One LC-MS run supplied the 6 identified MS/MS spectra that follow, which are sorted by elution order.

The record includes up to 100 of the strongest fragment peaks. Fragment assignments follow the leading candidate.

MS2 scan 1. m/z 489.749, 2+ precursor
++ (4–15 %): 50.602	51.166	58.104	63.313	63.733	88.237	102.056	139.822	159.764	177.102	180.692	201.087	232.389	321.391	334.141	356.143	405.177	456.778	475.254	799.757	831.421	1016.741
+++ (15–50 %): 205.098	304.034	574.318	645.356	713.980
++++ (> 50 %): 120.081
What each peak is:
y4 475.254
y5 574.318
y6 645.356
y8 831.421
b2 205.098
b3 334.141
b4 405.177
a2 177.102
internal EA 201.087
immonium E 102.056
immonium F 120.081
Putative IDs:
1. FGEAVEQAK: 99%
Mods: none
Explained intensity: 63%
Source protein: Short-chain dehydrogenase (CNAG_06764, J9VI22)
Measured neutral mass: 977.483 Da
Residues whose order the peaks leave open: E6-K9

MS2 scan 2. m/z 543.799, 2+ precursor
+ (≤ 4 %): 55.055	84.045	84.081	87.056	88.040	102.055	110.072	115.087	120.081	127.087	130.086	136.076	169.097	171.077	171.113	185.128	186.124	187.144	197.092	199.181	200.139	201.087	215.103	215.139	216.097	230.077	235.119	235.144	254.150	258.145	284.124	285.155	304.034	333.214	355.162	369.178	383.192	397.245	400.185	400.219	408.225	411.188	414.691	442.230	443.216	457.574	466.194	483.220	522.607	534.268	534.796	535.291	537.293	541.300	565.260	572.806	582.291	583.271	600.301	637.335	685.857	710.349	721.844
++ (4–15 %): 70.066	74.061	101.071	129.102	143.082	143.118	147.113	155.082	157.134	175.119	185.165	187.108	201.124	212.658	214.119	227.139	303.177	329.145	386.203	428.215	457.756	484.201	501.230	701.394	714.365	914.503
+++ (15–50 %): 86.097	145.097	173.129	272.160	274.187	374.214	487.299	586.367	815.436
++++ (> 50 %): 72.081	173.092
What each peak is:
y1 175.119
y2 303.177
y3 374.214
y4 487.299
y5 586.367
y6 701.394
y7 815.436
y7 2+ 408.225
y8 914.503
y8 2+ 457.756
b2 173.092
b3 272.160
b4 386.203
b5 501.230
b6 600.301
b2-H2O 155.082
b3-H2O 254.150
b4-NH3 369.178
b5-H2O 483.220
b5-NH3 484.201
b6-H2O 582.291
b6-NH3 583.271
a1 74.061
a2 145.097
precursor-H2O 2+ 534.796
precursor-NH3 2+ 535.291
internal AV-CO 143.118
internal IA-CO 157.134
internal AV 171.113
internal IA 185.128
internal VN-CO 186.124
internal DV-CO 187.108
internal VN 214.119
internal DV 215.103
internal ND 230.077
internal AVN 285.155
internal VND 329.145
internal AVND 400.185
internal VNDV 428.215
internal NDVI 442.230
immonium V 72.081
immonium Q-NH3 84.045
immonium L/I 86.097
immonium N 87.056
immonium D 88.040
immonium Q 101.071
Putative IDs:
1. TAVNDVIAQR: 99%
Mods: none
Explained intensity: 70%
Source protein: Ribulose-phosphate 3-epimerase (CNAG_00684, J9VFE2)
Measured neutral mass: 1085.583 Da
Residues whose order the peaks leave open: T1-A2

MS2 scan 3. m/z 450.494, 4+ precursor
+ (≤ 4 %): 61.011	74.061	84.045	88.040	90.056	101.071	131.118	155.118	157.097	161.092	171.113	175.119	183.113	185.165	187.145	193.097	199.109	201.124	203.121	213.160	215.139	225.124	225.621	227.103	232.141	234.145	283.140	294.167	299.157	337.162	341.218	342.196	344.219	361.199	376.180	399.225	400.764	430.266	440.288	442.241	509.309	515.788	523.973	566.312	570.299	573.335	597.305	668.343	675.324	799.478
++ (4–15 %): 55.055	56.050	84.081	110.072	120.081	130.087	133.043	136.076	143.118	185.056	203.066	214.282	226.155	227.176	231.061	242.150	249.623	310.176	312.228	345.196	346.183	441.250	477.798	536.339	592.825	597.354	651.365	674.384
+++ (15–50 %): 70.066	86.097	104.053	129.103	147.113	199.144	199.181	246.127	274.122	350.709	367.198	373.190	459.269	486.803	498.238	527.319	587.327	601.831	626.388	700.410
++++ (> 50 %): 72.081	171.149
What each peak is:
y1 147.113
y1 2+ 74.061
y2 310.176
y3 367.198
y4 498.238
y4 2+ 249.623
y5 597.305
y5 2+ 299.157
y6 668.343
b2 231.061
b9 2+ 515.788
b10 2+ 566.312
b11 2+ 601.831
b12 2+ 651.365
y1-H2O 129.103
y1-NH3 130.087
b11-H2O 2+ 592.825
a1 88.040
a2 203.066
immonium P 70.066
immonium V 72.081
immonium K-NH3 84.081
immonium L/I 86.097
immonium M 104.053
immonium H 110.072
immonium Y 136.076
Putative IDs:
1. DDPKKPVHLTAVMGYK: 99%
Mods: none
Explained intensity: 40%
Source protein: Large subunit ribosomal protein L3 (CNAG_01884, J9VXE8)
Measured neutral mass: 1797.947 Da
Residues whose order the peaks leave open: P3-L9
Probable co-eluting peptide: VVIQLNGR, charge 2, m/z 449.78; its peaks: y1 175.119, b2 199.144, y2 232.141, b3 312.228, y3 346.183, b4 440.288, y4 459.269, y5 587.327, y6 700.410, y7 799.478

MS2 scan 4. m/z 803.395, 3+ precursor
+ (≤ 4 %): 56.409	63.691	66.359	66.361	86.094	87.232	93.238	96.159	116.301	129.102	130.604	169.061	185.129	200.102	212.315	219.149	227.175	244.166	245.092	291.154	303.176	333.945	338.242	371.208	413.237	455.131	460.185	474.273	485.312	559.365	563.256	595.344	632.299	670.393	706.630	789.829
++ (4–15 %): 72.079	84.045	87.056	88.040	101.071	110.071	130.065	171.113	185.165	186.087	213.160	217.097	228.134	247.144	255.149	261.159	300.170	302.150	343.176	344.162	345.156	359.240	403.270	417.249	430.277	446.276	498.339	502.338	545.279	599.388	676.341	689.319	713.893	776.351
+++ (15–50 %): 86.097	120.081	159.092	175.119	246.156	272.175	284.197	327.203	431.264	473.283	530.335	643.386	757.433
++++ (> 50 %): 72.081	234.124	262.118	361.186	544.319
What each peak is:
y1 175.119
y2 246.156
y3 359.240
y4 473.283
y5 544.319
y6 643.386
y7 757.433
b2 262.118
b3 361.186
b2-NH3 245.092
b3-H2O 343.176
b3-NH3 344.162
a1 87.056
a2 234.124
internal VA 171.113
internal IA 185.129
internal AN 186.087
internal QA 200.102
internal FV-CO 219.149
internal NI 228.134
internal FV 247.144
internal PAHEQ 563.256
internal PAHEQI 676.341
immonium V 72.081
immonium E-H2O 84.045
immonium L/I 86.097
immonium D 88.040
immonium Q 101.071
immonium H 110.071
immonium F 120.081
immonium W 159.092
Putative IDs:
1. NFVPAHEQIQADDWNVANIAR: 90%
Mods: none
Explained intensity: 67%
Source protein: Formate dehydrogenase (CNAG_06672, J9VNC5)
Measured neutral mass: 2407.163 Da
Residues whose order the peaks leave open: N1-F2, P4-W14

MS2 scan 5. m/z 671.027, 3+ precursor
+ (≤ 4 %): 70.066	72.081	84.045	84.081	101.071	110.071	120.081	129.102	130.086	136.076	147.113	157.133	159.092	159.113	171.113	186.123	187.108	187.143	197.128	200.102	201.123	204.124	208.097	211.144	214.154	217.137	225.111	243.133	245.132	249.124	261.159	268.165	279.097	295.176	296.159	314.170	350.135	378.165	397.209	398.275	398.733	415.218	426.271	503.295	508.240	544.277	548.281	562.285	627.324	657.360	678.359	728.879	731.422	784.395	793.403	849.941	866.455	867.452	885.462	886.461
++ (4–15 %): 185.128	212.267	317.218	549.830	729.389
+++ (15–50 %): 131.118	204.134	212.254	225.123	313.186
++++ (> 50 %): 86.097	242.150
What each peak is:
y1 147.113
y2 204.134
y3 317.218
y3 2+ 159.113
y4 503.295
y6 729.389
y7 866.455
y9 2+ 548.281
y11 2+ 678.359
y12 2+ 728.879
y13 2+ 793.403
y14 2+ 849.941
y15 2+ 885.462
b2 242.150
b3 313.186
b4 426.271
y1-H2O 129.102
y1-NH3 130.086
y2-H2O 186.123
y2-NH3 187.108
y13-H2O 2+ 784.395
b2-NH3 225.123
b3-H2O 295.176
b3-NH3 296.159
a2 214.154
a4 398.275
internal AL-CO 157.133
internal IG 171.113
internal AL 185.128
internal QA 200.102
internal LE 243.133
internal TF 249.124
internal FL 261.159
internal ALE 314.170
internal ETF 378.165
internal ALET 415.218
immonium P 70.066
immonium E-H2O 84.045
immonium K-NH3 84.081
immonium L/I 86.097
immonium Q 101.071
immonium H 110.071
immonium F 120.081
immonium W 159.092
y7 M+1 867.452
Putative IDs:
1. LQALETFLTQHPEWIGK: 99%
Mods: none
Explained intensity: 77%
Source protein: alpha,alpha-trehalose-phosphate synthase (UDP-forming) (CNAG_05292, J9VJZ1)
Measured neutral mass: 2010.059 Da
Residues whose order the peaks leave open: L1-Q2, F7-L8, T9-Q10, P12-E13

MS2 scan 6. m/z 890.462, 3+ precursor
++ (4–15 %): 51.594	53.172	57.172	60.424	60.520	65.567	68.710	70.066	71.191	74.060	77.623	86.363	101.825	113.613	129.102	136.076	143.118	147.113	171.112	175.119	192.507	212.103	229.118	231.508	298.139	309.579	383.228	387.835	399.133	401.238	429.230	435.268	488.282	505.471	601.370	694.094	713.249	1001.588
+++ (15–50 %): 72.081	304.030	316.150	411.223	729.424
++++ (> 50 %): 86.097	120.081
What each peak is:
y1 147.113
y1 2+ 74.060
y4 488.282
y5 601.370
y7 729.424
b2 229.118
b3 316.150
b4 429.230
y1-H2O 129.102
b3-H2O 298.139
b4-H2O 411.223
a4 401.238
immonium P 70.066
immonium L/I 86.097
immonium F 120.081
immonium Y 136.076
Putative IDs:
1. IDSLPISNSDYLSFLSSTGALNNLK: 90%
Mods: none
Explained intensity: 60%
Source protein: Sulfatase-modifying factor enzyme domain-containing protein (CNAG_04737, J9VSR9)
Measured neutral mass: 2668.364 Da
Residues whose order the peaks leave open: I1-D2, P5-T18, G19-A20, N22-L24

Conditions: The sample under study is from Cryptococcus neoformans VNI. Recorded for this sample: strain: clinical isolate 2807 (VNI); material: cytoplasmic protein extract of yeast cells; medium: minimal medium. The proteins had been digested by trypsin. The mass spectrometer used for acquisition was Q Exactive HF.